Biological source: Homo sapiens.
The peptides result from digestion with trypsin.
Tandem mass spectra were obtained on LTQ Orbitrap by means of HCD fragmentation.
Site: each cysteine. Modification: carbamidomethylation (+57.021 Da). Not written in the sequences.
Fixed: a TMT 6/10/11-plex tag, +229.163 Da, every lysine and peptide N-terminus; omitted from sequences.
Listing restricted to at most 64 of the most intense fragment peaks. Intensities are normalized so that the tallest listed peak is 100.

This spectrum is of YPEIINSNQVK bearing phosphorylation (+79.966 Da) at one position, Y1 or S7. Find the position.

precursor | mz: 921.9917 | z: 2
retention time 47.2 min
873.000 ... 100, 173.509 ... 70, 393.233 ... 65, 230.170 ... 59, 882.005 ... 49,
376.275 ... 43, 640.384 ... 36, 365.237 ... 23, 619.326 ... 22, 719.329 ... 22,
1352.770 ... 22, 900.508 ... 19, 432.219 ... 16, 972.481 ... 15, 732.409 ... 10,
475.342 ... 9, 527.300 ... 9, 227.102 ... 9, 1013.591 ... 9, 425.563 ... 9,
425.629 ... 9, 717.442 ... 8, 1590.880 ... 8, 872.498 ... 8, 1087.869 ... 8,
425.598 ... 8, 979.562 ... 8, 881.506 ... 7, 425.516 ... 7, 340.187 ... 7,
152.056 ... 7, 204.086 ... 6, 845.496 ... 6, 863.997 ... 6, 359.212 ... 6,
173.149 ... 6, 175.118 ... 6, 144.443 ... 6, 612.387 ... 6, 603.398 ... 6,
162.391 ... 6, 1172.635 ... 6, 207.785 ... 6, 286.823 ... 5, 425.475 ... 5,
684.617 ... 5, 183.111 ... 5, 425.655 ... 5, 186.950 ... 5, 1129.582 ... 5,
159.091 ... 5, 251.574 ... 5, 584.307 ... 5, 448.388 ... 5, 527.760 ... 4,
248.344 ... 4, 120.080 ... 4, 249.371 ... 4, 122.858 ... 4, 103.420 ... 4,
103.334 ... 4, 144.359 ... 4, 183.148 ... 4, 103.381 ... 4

Looking at b1 at 393.233, b3 at 619.326 and b4 at 732.409, the match is with S7, not with Y1. The site turns out to be S7: YPEIINS(+79.97)NQVK.

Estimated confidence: 99%
Interpreted peaks: 230.170 is tag ion; 340.187 is internal-PEI; 365.237 is a1; 376.275 is y1; 393.233 is b1; 475.342 is y2; 603.398 is y3; 619.326 is b3; 717.442 is y4; 732.409 is b4; 845.496 is b5; 873.000 is precursor-H3PO4^2; 900.508 is y6-H3PO4; 1013.591 is y7-H3PO4; 1352.770 is y10-H3PO4